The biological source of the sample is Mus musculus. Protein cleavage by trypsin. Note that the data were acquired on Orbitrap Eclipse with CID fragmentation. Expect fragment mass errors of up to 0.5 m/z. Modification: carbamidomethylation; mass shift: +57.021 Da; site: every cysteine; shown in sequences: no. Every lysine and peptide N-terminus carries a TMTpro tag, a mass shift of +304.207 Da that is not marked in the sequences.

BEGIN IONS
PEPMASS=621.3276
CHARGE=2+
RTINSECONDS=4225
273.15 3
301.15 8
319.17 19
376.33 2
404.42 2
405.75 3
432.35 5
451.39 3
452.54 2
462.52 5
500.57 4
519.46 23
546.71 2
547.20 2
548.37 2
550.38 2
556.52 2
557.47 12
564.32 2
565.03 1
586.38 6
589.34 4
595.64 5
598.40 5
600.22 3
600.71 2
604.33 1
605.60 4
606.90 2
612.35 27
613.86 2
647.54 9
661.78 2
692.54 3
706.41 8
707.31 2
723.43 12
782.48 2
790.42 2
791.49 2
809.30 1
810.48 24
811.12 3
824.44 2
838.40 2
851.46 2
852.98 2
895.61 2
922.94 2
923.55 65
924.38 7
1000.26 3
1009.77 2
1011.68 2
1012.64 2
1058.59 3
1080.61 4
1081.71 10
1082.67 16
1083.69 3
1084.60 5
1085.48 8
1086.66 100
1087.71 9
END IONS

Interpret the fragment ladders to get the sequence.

The precursor at m/z 621.3276, charge 2+, has a neutral mass of 1240.641 Da.

y ions: C-terminus first, starting mass water plus a proton (19.018):
y2 319.17: +300.15 = possibly H + Y, or N + W (order not shown)
y3 432.35: +113.18 = L/I
y5 723.43: +291.08 = possibly C(+57.02) + M, or Q + Y (order not shown)
y6 838.40: +114.97 = D
From the final y ion to the full peptide (MH+): 403.25 = V with the terminal +304.21

Starting from a proton (1.007), the b series reads from the N-terminus:
b2 519.46: +518.45 = possibly D + V, or L/I + T, after taking off the terminal +304.21 (order not shown)
b3 647.54: +128.08 = Q
b4 810.48: +162.94 = Y
b5 923.55: +113.07 = L/I
b6 1086.66: +163.11 = Y
From the last b ion to the whole peptide (MH+ - H2O): 136.98 = H

The peptide in the match is VDQYLYH, at 1240.641 Da by calculation. These steps cannot tell L from I.

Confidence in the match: 99%
Assignments:
| m/z | ion |
|---|---|
| 1086.66 | b6 |
| 923.55 | b5 |
| 612.35 | p-18^2 |
| 810.48 | b4 |
| 519.46 | b2 |
| 319.17 | y2 |
| 723.43 | y5 |
| 1087.71 | b6 13C |
| 647.54 | b3 |
| 706.41 | y5-17 |
| 301.15 | y2-18 |
| 924.38 | b5 13C |
| 432.35 | y3 |
| 782.48 | a4 |
| 895.61 | a5 |
| 838.40 | y6 |
| 707.31 | y5-17 13C |